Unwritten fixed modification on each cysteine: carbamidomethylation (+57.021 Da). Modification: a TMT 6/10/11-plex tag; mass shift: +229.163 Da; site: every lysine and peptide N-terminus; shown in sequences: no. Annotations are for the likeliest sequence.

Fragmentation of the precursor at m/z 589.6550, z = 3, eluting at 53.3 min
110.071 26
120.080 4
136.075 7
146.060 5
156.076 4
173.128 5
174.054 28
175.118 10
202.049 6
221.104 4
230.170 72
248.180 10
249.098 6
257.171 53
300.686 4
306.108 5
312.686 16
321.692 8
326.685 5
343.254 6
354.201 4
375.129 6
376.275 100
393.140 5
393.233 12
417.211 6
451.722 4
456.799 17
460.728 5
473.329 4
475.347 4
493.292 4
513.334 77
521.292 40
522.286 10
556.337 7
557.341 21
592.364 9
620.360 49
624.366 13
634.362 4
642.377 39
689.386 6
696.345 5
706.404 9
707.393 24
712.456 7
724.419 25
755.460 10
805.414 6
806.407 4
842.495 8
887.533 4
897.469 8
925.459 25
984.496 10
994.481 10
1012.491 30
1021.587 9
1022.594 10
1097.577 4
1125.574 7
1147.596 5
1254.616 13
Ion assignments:
110.071: imm H
136.075: imm Y
230.170: whole tag
257.171: y2 2+
306.108: int(SW[Dioxidation])
312.686: y3-H2O 2+
321.692: y3 2+
375.129: int(SW[Dioxidation]S-H2O)
376.275: y1
393.140: int(SW[Dioxidation]S)
393.233: b1
493.292: a2
513.334: y2
521.292: b2
592.364: a3
620.360: b3
624.366: y3-H2O
642.377: y3
689.386: b4-H2O
696.345: b9 2+
707.393: b4
755.460: y4
842.495: y5
897.469: a5
925.459: b5
984.496: a6
994.481: b6-H2O
1012.491: b6
1097.577: a7
1125.574: b7
1147.596: y7
1254.616: b8
Candidate: YQVSW[Dioxidation]SLEHK (90%)
PTMs: dioxidation on W5
Formula: C75[13C]8H125N17[15N]2O23
Calculated monoisotopic mass: 1765.9405 Da
Error: +1.5 ppm
Explained intensity: 73%
Bonds covered: 9 of 9
Organism: Mus musculus

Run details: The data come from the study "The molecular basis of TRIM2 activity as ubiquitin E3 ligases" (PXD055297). Species listed for the study: Homo sapiens and Mus musculus. Sample details: method: TMT isobaric labelling, high pH reversed-phase fractionation, nanoLC-MS/MS DDA; fraction: fraction 3. Protease used: trypsin. Peptide fragmentation: HCD.